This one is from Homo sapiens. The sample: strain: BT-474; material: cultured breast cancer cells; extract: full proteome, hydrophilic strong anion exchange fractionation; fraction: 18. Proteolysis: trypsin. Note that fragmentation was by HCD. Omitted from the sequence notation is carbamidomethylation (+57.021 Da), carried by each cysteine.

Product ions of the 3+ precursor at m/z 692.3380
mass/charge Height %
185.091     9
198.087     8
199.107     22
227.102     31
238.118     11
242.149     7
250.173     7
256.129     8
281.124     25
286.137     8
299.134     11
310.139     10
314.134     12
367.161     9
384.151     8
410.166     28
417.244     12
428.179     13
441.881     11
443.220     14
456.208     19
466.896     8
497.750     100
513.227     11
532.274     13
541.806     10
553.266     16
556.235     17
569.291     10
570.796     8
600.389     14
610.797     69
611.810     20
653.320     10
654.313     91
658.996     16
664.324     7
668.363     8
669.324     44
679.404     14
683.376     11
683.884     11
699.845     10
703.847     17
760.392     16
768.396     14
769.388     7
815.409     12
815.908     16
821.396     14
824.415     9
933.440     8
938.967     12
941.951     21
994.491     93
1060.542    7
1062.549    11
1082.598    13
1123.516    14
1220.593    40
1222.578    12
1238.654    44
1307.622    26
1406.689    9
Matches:
* [Carbamyl]-GPTEQLVSPEPEVHDIER (confident, 99%)
Modifications: carbamylation on the N-terminus | Monoisotopic mass: 2073.9967 Da | Mass error: -2.2 ppm | Source protein: Protein phosphatase 1A (PPM1A, P35813) | Residues: 209-226 | Neutral mass: 2073.992 Da
Marked peaks: 417.244 is y3 | 532.274 is y4 | 994.491 is y8 | 497.750 is y8++ | 1123.516 is y9 | 1220.593 is y10 | 610.797 is y10++ | 654.313 is y11++ | 703.847 is y12++ | 760.392 is y13++ | 824.415 is y14++ | 658.996 is y17+++ | 198.087 is b2 | 299.134 is b3 | 428.179 is b4 | 556.235 is b5 | 669.324 is b6 | 768.396 is b7 | 1307.622 is b12 | 1406.689 is b13 | 553.266 is y9-H2O++ | 815.409 is y14-H2O++ | 815.908 is y14-NH3++ | 281.124 is b3-H2O | 410.166 is b4-H2O | 941.951 is b17-H2O++ | 185.091 is SP internal | 199.107 is PT internal | 227.102 is PE internal | 242.149 is QL internal | 314.134 is SPE internal | 456.208 is PTEQ internal | 569.291 is PTEQL internal | 668.363 is PTEQLV internal